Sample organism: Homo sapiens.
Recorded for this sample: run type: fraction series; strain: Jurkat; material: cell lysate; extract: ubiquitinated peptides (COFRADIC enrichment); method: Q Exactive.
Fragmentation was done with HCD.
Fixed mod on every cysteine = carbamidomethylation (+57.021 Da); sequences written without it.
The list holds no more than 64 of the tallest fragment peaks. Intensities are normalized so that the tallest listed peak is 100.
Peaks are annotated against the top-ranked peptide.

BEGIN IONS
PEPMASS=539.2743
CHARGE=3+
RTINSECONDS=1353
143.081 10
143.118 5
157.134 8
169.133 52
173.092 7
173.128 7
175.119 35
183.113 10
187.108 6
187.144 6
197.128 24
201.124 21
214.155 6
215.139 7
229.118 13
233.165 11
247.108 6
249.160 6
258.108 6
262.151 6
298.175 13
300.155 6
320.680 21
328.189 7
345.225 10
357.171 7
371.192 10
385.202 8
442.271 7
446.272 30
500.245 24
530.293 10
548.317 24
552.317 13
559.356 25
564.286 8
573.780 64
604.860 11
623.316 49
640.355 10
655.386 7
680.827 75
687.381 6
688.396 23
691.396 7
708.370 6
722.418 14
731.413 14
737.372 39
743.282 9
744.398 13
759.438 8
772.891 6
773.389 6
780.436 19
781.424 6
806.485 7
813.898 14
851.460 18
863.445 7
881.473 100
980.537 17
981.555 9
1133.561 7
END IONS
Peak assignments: b2 at 143.081, y1 at 175.119, int(ALD) at 300.155, y5++ at 320.680, int(LDV) at 328.189, b4 at 371.192, y6++ at 385.202, y8++ at 500.245, y9++ at 573.780, y10++ at 623.316, y5 at 640.355, y11++ at 680.827, y12++ at 737.372, y13++ at 772.891, y13++ isotope at 773.389
Peptide matches:
1) AALDVFTEEPPRDR	0.99
Modifications: none; Theoretical neutral mass: 1614.8002 Da; Error: +0.5 ppm; Backbone bonds with an ion: 9 of 13; Order not fixed by the main ion series: T7-E8, P10-D13